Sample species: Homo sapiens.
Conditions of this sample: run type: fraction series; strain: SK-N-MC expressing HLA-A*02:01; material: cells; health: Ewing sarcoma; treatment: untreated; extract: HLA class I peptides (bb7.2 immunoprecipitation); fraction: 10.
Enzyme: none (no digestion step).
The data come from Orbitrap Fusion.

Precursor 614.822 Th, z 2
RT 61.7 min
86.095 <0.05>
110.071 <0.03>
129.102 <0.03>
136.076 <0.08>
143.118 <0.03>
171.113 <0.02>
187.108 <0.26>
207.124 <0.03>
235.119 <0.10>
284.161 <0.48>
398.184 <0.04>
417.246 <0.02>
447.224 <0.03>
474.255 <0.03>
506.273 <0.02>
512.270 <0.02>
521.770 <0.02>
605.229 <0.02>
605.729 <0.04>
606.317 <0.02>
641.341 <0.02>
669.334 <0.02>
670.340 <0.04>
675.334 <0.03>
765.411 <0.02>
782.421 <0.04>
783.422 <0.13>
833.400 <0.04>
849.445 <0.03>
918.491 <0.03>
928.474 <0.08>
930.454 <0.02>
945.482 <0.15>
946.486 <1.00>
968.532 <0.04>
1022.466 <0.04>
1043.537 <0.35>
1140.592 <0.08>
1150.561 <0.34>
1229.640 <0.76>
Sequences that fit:
  GLTPHYIYPPA | 99%
Monoisotopic mass: 1227.6288 Da; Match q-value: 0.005; Order taken from the database: G1-L2, T3-H5, P10-A11
Marked peaks:
284.161,y3
187.108,y2
945.482,b8
136.076,immonium Y
86.095,immonium L/I
782.421,b7
398.184,internal-PHY
447.224,y4
110.071,immonium H
143.118,a2
641.341,a6
171.113,b2
521.770,b9 2+
506.273,b5
669.334,b6